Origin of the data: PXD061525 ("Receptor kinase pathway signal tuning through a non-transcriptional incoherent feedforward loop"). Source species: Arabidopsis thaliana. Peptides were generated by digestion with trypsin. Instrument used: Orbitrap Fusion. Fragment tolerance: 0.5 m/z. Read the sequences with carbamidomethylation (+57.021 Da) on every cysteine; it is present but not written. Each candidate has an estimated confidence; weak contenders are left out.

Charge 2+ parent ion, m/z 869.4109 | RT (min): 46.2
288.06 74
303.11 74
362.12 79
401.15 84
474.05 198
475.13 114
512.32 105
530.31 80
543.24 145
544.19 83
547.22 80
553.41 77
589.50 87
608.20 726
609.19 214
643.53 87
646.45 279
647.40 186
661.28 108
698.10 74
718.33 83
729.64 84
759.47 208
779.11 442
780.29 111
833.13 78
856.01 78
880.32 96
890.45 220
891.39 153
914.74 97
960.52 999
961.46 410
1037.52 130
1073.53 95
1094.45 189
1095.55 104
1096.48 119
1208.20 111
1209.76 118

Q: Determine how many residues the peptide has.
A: 16 amino acid residues.

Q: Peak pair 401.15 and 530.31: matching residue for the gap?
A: With a residue mass of 129.04, glutamate (E) matches the gap of 129.16.

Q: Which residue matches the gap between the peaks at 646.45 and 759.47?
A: Gap 113.02: leucine or isoleucine (L/I), residue mass 113.08.

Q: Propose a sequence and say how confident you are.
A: IGDDENGFMIGNLSQK, 99%

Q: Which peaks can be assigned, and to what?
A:
  362.12 y3
  589.50 y5
  646.45 y6
  759.47 y7
  890.45 y8
  1037.52 y9
  1094.45 y10
  401.15 b4
  530.31 b5
  512.32 b5-18
  891.39 y8 isotope
  1095.55 y10 isotope

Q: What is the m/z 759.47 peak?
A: The ion y7 gives the peak at m/z 759.47; it corresponds to the last 7 residues (IGNLSQK), charge 1+.

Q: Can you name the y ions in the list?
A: y3, y5, y6, y7, y8, y9 and y10.

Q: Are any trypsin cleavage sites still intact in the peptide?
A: It has none.